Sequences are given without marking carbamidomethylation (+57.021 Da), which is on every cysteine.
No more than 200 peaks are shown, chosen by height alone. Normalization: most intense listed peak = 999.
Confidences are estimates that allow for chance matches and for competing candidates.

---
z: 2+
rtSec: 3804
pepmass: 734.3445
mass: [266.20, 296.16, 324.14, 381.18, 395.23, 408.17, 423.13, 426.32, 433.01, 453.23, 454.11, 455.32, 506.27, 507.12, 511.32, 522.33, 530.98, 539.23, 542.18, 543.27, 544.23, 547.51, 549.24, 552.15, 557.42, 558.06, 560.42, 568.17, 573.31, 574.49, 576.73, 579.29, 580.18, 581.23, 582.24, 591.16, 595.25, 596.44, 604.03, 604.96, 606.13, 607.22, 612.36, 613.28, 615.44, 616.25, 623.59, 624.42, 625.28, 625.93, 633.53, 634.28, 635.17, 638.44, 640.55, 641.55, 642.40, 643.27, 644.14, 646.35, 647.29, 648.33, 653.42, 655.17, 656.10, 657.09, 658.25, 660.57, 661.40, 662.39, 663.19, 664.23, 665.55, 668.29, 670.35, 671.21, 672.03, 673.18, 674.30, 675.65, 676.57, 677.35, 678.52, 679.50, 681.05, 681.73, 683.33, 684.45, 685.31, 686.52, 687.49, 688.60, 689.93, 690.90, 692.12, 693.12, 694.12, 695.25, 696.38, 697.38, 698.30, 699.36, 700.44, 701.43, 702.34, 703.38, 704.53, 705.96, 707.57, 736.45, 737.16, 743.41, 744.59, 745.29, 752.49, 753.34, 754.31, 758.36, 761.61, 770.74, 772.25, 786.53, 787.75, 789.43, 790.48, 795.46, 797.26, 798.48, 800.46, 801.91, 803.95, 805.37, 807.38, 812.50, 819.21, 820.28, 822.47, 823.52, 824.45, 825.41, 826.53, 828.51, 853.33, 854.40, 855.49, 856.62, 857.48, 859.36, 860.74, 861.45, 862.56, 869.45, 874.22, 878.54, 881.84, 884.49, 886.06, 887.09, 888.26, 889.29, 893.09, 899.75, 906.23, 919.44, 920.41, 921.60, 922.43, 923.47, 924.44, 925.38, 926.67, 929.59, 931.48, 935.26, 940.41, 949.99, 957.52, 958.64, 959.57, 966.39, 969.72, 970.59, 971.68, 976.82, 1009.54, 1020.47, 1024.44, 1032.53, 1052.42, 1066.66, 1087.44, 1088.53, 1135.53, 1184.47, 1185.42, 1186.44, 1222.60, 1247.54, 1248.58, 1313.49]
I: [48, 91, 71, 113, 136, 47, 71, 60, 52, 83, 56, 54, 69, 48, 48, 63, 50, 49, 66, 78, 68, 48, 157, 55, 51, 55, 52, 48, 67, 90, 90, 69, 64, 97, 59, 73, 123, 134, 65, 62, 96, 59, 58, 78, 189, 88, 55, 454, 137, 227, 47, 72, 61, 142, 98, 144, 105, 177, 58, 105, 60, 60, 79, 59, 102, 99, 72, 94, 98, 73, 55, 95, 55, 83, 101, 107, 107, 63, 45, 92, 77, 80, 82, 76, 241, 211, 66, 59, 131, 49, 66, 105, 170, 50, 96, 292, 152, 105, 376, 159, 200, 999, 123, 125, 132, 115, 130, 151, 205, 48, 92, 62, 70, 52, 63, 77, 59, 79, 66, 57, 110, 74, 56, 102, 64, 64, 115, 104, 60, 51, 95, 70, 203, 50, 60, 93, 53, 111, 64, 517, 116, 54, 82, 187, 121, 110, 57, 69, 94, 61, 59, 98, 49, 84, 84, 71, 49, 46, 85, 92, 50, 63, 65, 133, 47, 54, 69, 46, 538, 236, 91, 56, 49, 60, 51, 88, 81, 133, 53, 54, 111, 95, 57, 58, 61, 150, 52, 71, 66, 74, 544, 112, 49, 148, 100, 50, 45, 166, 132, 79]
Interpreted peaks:
y4: 549.24
y5: 696.38
y6: 825.41
y7: 924.44
y8: 1087.44
y9: 1247.54
y9^2: 624.42
y10^2: 705.96
b3: 381.18
b5: 643.27
b6: 772.25
b9: 1184.47
b10: 1313.49
y6-H2O: 807.38
b5 M+1: 644.14
y5 M+1: 697.38
y6 M+1: 826.53
y7 M+1: 925.38
y8 M+1: 1088.53
b9 M+1: 1185.42
y9 M+1: 1248.58
Candidate peptides: {"GYCYVEFK(+8.01)EEK(+8.01)": "confident"}
Mods: a heavy SILAC label on K8 and a heavy SILAC label on K11 | Molecular formula: C54[13C]12H94N10[15N]4O21S | Calculated monoisotopic mass: 1466.6723 Da | Mass error: +1.5 ppm | Explained intensity: 23% | Bonds covered: 9 of 10 | Precursor neutral mass: 1466.674 Da | Stretches of unproven order: K8-E9

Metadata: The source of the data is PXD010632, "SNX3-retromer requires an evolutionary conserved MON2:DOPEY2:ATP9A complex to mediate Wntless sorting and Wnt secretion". The sample derives from Homo sapiens. Conditions of this sample: strain: RPE-1; material: cell lysate; extract: GFP nanotrap immunoprecipitation; silac channels: GFP (light), GFP-SNX3 (medium), GFP-SNX12 (heavy). Protein digestion was performed with trypsin. Instrument used: LTQ Orbitrap Velos. Fragmentation used: CID. Low-resolution MS/MS; allow 0.5 m/z on fragment masses.